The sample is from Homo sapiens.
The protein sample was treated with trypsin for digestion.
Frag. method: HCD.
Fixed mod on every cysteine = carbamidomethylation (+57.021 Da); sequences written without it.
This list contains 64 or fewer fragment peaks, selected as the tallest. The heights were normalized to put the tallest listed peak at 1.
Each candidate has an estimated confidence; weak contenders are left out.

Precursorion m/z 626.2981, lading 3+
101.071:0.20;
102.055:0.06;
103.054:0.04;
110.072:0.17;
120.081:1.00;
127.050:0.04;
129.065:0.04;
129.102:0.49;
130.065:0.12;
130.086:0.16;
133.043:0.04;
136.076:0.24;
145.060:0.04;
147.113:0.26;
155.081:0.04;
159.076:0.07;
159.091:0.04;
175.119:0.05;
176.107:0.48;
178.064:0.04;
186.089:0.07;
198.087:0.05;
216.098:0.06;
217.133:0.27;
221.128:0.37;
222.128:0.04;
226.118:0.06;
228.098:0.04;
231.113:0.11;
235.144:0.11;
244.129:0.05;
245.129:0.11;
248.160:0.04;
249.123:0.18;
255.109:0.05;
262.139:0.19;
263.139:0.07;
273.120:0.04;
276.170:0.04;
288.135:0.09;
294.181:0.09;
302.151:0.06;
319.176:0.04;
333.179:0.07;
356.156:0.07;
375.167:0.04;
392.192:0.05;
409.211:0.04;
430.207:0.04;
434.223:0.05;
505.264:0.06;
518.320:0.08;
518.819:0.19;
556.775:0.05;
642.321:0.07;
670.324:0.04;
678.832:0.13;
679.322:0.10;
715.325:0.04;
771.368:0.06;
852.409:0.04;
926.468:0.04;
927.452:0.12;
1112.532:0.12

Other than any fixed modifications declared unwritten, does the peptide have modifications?
Yes. To report: deamidation on N17.

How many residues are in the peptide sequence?
Length: 18 residues.

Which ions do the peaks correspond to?
mz,ion
101.071,immonium Q
102.055,immonium E
110.072,immonium H
120.081,immonium F
127.050,GS-18 internal
129.102,y1-18
130.086,y1-17
145.060,GS internal
147.113,y1
159.076,TG internal
186.089,GQ internal
198.087,SQ-18 internal
216.098,SQ internal
217.133,PF-28 internal
221.128,a2
226.118,QP internal
231.113,b2-18
244.129,y5-18^2+
245.129,PF internal
249.123,b2
255.109,GSQ-18 internal
262.139,y2
273.120,GSQ internal
288.135,b3-18
302.151,PFG internal
333.179,y3
375.167,b4-18
430.207,QPFG internal
434.223,y4
505.264,y5
556.775,y11^2+
642.321,y6
670.324,y13-17^2+
678.832,y13^2+
771.368,y7
927.452,y9
1112.532,y11

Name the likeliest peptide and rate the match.
FTGSQPFGQGVEHATAN(+0.98)K
Est. probability: 0.99